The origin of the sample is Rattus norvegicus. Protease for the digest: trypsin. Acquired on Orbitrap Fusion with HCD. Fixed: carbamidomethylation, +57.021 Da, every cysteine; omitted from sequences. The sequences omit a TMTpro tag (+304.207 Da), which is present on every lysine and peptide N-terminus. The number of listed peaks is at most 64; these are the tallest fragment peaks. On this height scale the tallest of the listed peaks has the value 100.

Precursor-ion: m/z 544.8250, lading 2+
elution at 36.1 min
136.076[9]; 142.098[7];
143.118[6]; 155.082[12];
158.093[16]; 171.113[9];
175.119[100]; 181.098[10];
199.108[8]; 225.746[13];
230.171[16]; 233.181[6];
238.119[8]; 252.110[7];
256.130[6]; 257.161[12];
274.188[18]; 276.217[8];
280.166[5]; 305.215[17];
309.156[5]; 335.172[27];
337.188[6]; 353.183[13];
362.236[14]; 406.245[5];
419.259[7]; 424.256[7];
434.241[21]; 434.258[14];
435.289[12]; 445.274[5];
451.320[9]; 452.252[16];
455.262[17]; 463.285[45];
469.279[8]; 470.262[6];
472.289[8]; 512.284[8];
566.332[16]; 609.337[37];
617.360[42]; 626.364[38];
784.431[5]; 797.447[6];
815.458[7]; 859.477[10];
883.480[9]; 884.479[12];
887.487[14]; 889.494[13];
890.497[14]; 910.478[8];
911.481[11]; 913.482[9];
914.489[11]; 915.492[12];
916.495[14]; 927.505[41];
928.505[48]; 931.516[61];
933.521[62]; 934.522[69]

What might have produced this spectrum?
GTPGPTVR
Conf.: near certain, 98%

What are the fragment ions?
158.093 -> y1-NH3, 175.119 -> y1, 238.119 -> internal TPG-H2O, 256.130 -> internal TPG, 257.161 -> y2-NH3, 274.188 -> y2, 305.215 -> tag ion, 353.183 -> internal TPGP, 362.236 -> b1, 435.289 -> a2, 445.274 -> b2-H2O, 452.252 -> internal PGPTV, 455.262 -> y4-NH3, 463.285 -> b2, 472.289 -> y4, 512.284 -> y5-NH3, 609.337 -> y6-NH3, 617.360 -> b4, 626.364 -> y6, 797.447 -> b6-H2O, 815.458 -> b6

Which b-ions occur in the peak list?
b1, b2, b4 and b6.

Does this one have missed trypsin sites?
None.

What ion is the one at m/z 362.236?
m/z: 362.236 | Ion: b1 | Description: the first residue (G), charge 1+